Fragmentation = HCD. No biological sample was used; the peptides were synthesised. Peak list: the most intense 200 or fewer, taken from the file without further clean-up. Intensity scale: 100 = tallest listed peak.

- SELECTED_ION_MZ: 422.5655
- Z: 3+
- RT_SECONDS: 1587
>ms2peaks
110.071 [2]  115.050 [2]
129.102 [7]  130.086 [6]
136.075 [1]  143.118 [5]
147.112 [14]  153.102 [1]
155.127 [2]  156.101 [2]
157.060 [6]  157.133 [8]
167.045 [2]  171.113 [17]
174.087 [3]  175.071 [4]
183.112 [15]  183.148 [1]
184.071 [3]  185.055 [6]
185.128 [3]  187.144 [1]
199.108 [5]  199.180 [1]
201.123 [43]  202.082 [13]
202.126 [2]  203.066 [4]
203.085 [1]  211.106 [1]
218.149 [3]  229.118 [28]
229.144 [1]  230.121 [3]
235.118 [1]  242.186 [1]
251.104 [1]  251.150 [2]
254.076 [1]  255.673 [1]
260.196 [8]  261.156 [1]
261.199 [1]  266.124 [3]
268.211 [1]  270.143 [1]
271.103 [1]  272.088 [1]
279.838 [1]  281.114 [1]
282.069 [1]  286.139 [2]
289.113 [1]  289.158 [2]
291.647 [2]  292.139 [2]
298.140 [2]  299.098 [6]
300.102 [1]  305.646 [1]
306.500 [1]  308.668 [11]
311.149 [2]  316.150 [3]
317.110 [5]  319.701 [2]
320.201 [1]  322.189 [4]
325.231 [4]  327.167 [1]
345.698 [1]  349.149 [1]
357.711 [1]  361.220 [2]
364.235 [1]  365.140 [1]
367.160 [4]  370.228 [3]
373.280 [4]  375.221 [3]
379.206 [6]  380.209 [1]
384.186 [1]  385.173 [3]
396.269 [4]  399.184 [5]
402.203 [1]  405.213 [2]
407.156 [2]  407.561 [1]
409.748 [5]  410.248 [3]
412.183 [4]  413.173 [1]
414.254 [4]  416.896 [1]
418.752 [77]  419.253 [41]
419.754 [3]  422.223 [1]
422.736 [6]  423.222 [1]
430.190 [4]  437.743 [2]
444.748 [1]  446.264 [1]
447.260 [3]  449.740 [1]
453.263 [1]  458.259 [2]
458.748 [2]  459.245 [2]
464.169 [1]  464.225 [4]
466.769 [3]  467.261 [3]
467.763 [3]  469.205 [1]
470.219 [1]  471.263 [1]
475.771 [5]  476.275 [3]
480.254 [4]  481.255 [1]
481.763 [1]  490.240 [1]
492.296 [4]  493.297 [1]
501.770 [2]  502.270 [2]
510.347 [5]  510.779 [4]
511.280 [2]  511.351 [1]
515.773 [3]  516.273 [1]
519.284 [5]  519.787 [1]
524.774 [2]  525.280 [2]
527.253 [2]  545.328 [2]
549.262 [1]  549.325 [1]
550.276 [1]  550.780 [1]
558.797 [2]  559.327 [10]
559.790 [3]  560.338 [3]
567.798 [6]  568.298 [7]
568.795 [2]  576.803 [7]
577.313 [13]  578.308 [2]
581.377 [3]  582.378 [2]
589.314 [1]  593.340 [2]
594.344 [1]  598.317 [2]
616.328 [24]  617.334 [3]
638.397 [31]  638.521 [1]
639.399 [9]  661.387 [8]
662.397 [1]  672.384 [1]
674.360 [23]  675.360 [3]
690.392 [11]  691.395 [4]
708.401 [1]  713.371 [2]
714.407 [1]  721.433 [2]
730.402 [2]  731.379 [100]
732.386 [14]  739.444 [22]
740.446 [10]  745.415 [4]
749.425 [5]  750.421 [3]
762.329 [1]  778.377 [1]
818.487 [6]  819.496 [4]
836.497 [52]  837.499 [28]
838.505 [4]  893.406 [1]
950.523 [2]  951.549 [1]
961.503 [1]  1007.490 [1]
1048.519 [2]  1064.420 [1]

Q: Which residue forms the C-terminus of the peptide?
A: Lysine, written K.

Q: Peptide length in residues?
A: Its length is 12 residues.

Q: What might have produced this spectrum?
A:
1) LDSNPTGAHLIK - confident

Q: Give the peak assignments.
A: 110.071 [Imm-H], 129.102 [y1-H2O], 130.086 [y1-NH3], 147.112 [y1], 171.113 [internal PT-CO], 174.087 [internal SN-CO], 175.071 [internal DS-CO], 184.071 [internal SN-H2O], 185.055 [internal DS-H2O], 187.144 [y3^2], 199.108 [internal PT], 201.123 [a2], 202.082 [internal SN], 202.126 [a2 M+1], 203.066 [internal DS], 203.085 [internal SN M+1], 211.106 [b2-H2O], 229.118 [b2], 230.121 [b2 M+1], 242.186 [y2-H2O], 251.150 [internal HL], 255.673 [y4^2], 260.196 [y2], 261.199 [y2 M+1], 266.124 [internal GAH], 298.140 [b3-H2O], 299.098 [internal DSN-H2O], 300.102 [internal DSN-H2O M+1], 316.150 [b3], 317.110 [internal DSN], 319.701 [y6^2], 320.201 [y6^2 M+1], 322.189 [internal AHL], 327.167 [internal PTGA], 361.220 [y7-H2O^2], 364.235 [internal HLI], 370.228 [y7^2], 373.280 [y3], 379.206 [internal GAHL], 380.209 [internal GAHL M+1], 409.748 [y8-H2O^2], 410.248 [y8-H2O^2 M+1], 412.183 [b4-H2O], 418.752 [y8^2], 419.253 [y8^2 M+1], 419.754 [y8^2 M+2], 430.190 [b4], 464.225 [internal PTGAH], 466.769 [y9-H2O^2], 467.261 [y9-NH3^2], 467.763 [y9-NH3^2 M+1], 475.771 [y9^2], 476.275 [y9^2 M+1], 510.779 [y10-NH3^2], 511.280 [y10-NH3^2 M+1], 519.284 [y10^2], 519.787 [y10^2 M+1], 567.798 [y11-H2O^2], 568.298 [y11-H2O^2 M+1], 568.795 [y11-H2O^2 M+2], 576.803 [y11^2], 581.377 [y5], 582.378 [y5 M+1], 638.397 [y6], 639.399 [y6 M+1], 721.433 [y7-H2O], 739.444 [y7], 740.446 [y7 M+1], 818.487 [y8-H2O], 819.496 [y8-H2O M+1], 836.497 [y8], 837.499 [y8 M+1], 838.505 [y8 M+2], 893.406 [b9]